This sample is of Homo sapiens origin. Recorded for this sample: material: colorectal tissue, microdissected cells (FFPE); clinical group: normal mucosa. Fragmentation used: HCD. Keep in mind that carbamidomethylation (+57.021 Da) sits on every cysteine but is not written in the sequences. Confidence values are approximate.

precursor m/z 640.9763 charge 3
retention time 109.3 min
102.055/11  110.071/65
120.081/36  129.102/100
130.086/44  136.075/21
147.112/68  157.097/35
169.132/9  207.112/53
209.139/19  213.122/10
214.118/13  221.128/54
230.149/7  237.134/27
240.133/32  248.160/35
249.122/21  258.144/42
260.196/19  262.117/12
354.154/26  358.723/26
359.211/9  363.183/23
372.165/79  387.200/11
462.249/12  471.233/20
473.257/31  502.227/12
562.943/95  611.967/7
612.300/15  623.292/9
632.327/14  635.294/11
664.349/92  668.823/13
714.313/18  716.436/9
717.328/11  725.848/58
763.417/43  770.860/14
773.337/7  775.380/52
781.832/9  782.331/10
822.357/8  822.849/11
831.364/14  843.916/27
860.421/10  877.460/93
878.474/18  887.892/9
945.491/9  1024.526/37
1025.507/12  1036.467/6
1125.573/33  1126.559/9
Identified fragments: 147.11 y1 +K; 260.20 y2 +L; 716.44 y6; 358.72 y6²⁺; 473.26 y8²⁺ +ND; 668.82 y11²⁺ +FED; 725.85 y12²⁺ +N; 775.38 y13²⁺ +V; 843.92 y14²⁺ +H; 562.94 y14³⁺; 611.97 y15³⁺ +F; 372.17 b3 +SFH; 471.23 b4 +V; 781.83 b13²⁺; 831.36 b14²⁺ +V; 129.10 y1-H2O; 130.09 y1-NH3; 717.33 y12-NH3²⁺; 354.15 b3-H2O; 822.36 b14-H2O²⁺; 822.85 b14-NH3²⁺; 207.11 a2; 635.29 parent-NH3³⁺; 102.06 E immonium; 110.07 H immonium; 120.08 F immonium; 612.30 y15³⁺ iso1; 782.33 b13²⁺ iso1
Candidate: SFHVNFEDNDNRSVLK (confidence 99%)
Intensity explained: 53%; Protein match: Carbonic anhydrase 1 (CA1, P00915); Taxon: Homo sapiens; Stretches of unproven order: F6-D8, N9-D10, N11-S13